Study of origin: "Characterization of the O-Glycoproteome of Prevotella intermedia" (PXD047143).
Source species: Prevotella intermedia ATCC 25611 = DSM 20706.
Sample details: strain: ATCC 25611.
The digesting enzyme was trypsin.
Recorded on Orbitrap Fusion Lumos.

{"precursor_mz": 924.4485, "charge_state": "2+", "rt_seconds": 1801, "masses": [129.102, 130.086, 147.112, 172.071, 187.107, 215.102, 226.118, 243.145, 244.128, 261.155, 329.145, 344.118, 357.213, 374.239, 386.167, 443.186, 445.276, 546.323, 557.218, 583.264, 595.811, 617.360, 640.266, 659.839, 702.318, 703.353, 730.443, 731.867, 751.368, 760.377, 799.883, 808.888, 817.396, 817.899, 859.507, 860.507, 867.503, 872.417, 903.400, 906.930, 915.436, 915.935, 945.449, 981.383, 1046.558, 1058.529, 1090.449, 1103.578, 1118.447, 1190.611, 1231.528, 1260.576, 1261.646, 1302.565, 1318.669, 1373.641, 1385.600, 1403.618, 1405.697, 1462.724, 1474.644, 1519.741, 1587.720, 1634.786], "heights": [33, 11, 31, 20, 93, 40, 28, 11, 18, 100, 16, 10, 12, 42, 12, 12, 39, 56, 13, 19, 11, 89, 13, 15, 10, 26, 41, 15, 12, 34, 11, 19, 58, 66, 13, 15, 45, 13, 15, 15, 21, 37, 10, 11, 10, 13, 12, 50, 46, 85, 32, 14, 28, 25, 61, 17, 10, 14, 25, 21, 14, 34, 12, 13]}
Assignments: no assignments
Peptide: unidentified
Measured neutral mass: 1846.882 Da